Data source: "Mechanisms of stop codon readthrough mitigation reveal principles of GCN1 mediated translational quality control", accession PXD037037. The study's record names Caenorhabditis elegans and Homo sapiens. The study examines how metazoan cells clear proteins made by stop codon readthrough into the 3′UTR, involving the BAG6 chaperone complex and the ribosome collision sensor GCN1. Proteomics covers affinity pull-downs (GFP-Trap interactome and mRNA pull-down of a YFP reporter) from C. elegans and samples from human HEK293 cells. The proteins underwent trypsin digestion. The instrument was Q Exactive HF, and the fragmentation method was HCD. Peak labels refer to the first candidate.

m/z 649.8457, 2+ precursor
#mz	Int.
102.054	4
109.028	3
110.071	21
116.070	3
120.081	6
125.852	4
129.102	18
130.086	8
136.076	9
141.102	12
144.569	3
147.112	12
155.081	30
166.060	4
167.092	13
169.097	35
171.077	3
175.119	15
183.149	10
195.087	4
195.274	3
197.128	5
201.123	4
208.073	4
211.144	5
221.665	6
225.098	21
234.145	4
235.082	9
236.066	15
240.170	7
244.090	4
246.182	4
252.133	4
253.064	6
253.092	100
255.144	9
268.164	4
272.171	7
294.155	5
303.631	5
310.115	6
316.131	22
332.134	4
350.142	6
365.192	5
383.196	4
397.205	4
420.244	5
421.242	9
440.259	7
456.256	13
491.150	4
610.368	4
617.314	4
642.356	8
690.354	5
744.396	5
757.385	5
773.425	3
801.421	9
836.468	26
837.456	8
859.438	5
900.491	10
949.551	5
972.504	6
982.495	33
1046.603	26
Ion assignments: 102.054: immonium E; 110.071: immonium H; 129.102: y1-H2O; 130.086: y1-NH3; 147.112: y1; 225.098: a2; 235.082: b2-H2O; 246.182: y2; 253.092: b2; 332.134: b3-H2O; 350.142: b3; 365.192: VAH[Carbamidomethyl] internal; 440.259: y3; 610.368: y5; 690.354: PEVAH[Carbamidomethyl]V internal; 836.468: y7; 859.438: b8; 949.551: y8; 1046.603: y9
ID: DHPLPEVAH[Carbamidomethyl]VK (0.90)
Mods: carbamidomethylation on H9
Formula: C58H91N17O17
Monoisotopic mass: 1297.6779 Da
Precursor error: -0.8 ppm
Explained intensity: 42%
Bonds covered: 7 of 10
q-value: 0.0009
From protein: Cytochrome c oxidase subunit 4 isoform 1, mitochondrial (COX4I1, P13073)
Location: 43-53
Neutral mass: 1297.677 Da
Order not shown by the fragments: D1-H2, P5-E6, V7-A8